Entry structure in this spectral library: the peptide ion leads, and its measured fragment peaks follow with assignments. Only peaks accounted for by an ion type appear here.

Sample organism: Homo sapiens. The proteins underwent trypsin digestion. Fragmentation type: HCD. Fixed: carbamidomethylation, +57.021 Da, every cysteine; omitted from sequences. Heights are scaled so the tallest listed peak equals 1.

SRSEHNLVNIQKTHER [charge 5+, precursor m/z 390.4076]
110.071/0.068 imm. H
175.119/0.092 y1
200.139/0.086 NL-CO internal
221.115/0.026 y3 2+
228.134/0.026 NL internal
271.638/0.030 y4 2+
299.140/0.112 b5 2+
304.161/0.096 y2
304.506/0.033 y7 3+
327.169/0.024 y5-NH3 2+
331.171/0.033 b3
335.685/0.093 y5 2+
347.154/0.028 b6-H2O 2+
356.161/1.000 b6 2+
387.003/0.090 p-NH3 5+
387.202/0.083 p-NH3 5+ isotope
387.402/0.036 p-NH3 5+ 2nd isotope
403.699/0.024 b7-H2O 2+
412.703/0.675 b7 2+
423.213/0.040 y3-H2O
432.219/0.031 a4
441.219/0.155 y3
456.256/0.095 y7 2+
460.215/0.103 b4
462.238/0.155 b8 2+
496.251/0.040 KTHE internal
504.765/0.084 y8-NH3 2+
510.745/0.034 b9-NH3 2+
513.277/0.116 y8 2+
519.259/0.248 b9 2+
524.257/0.028 y4-H2O
542.268/0.244 y4
562.813/0.031 y9 2+
575.799/0.026 b10 2+
597.273/0.134 b5
670.362/0.110 y5
711.315/0.083 b6
781.396/0.037 y6-NH3
798.421/0.064 y6
Est. probability: 99%

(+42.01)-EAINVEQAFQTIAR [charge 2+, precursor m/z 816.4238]
102.055/0.063 imm. E
120.080/0.161 imm. F
144.065/0.048 a1
215.103/0.304 a2
225.087/0.127 b2-H2O
228.136/0.117 IN internal
243.097/0.823 b2
246.157/0.112 y2
328.188/0.153 a3
338.172/0.109 b3-H2O
356.182/0.238 b3
470.226/0.277 b4
569.294/0.184 b5
570.346/0.056 y5-H2O
588.350/0.110 y5
735.414/0.241 y6
806.452/0.423 y7
897.429/0.061 b8
934.509/0.450 y8
1045.555/0.120 y9-H2O
1063.553/1.000 y9
1162.610/0.305 y10
1259.645/0.082 y11-NH3
1276.667/0.667 y11
1389.770/0.103 y12
Est. probability: 99%

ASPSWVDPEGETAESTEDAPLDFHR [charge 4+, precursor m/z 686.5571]
131.081/0.043 a2
145.097/0.040 TA-CO internal
157.096/0.038 SP-CO internal
159.076/0.048 b2
159.091/0.078 imm. W
173.091/0.075 TA internal
175.118/0.118 y1
185.091/0.113 SP internal
187.070/0.046 EG internal
213.086/0.046 DP internal
227.101/0.099 PE internal
284.123/0.039 PEG internal
312.177/0.079 y2
342.128/0.084 DPE internal
392.708/0.389 y6 2+
399.149/0.038 DPEG internal
401.178/0.042 WVD internal
413.166/0.079 PEGE internal
428.224/0.117 y7 2+
459.243/0.207 y3
470.240/0.077 PSWV internal
511.231/0.132 b5-H2O
574.273/0.199 y4
585.266/0.415 PSWVD internal
600.782/0.092 y10 2+
610.294/0.132 b6-H2O
628.306/0.132 b6
635.289/0.041 y17 3+
644.298/0.202 y11 2+
667.630/0.130 y18 3+
699.811/0.103 y12-H2O 2+
708.824/0.236 y12 2+
725.328/0.036 b7-H2O
743.329/0.044 b7
744.340/0.167 y13 2+
784.408/1.000 y6
794.858/0.151 y14 2+
855.445/0.323 y7
887.901/0.177 y16 2+
943.417/0.042 y17-H2O 2+
970.466/0.333 y8
1000.943/0.081 y18 2+
1099.505/0.164 y9
1155.494/0.036 b11
1200.554/0.047 y10
1287.596/0.119 y11
Est. probability: 99%